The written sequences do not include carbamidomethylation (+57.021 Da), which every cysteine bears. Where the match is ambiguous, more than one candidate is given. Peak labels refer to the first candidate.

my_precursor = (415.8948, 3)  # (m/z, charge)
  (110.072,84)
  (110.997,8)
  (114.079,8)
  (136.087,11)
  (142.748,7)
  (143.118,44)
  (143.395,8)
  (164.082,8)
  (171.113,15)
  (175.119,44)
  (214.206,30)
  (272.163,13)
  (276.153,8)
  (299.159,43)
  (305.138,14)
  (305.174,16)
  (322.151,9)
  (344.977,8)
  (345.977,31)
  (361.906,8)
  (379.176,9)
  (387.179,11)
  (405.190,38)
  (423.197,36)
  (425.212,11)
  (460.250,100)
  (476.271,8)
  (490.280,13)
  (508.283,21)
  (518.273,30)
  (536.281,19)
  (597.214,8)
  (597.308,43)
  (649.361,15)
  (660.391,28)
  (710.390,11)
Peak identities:
  175.119 y1
  460.250 y4
  597.308 y5
  299.159 y5^2
  710.390 y6
  164.082 b1
  322.151 b3
  423.197 b4
  536.281 b5
  649.361 b6
  405.190 b4-H2O
  518.273 b5-H2O
  136.087 a1
  508.283 a5
  143.118 internal-GL-CO
  171.113 internal-GL
  110.072 immonium H
Candidate sequences:
1. (+26)-HGTTILHGLDR: very likely, 90%
Mods: an acetaldehyde adduct on the N-terminus | Calculated mass: 1244.6626 Da | Error: +0.0 ppm | Cleavages seen: 7 of 10 | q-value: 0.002 | Neutral mass: 1244.663 Da

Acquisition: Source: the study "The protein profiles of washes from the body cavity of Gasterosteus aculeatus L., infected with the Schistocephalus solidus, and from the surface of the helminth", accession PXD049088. Species in the dataset: Gasterosteus aculeatus and Schistocephalus solidus. The study characterises excretory–secretory proteins likely involved in the interaction between the tapeworm Schistocephalus solidus and its intermediate host, the three-spined stickleback. Combined washes of the body cavity of infected fish and of the parasite surface (samples 5–8) were compared with body cavity washes of uninfected fish (samples 1–4) by nLC–MS/MS. enzyme=trypsin. MS/MS acquired on Q Exactive HF-X.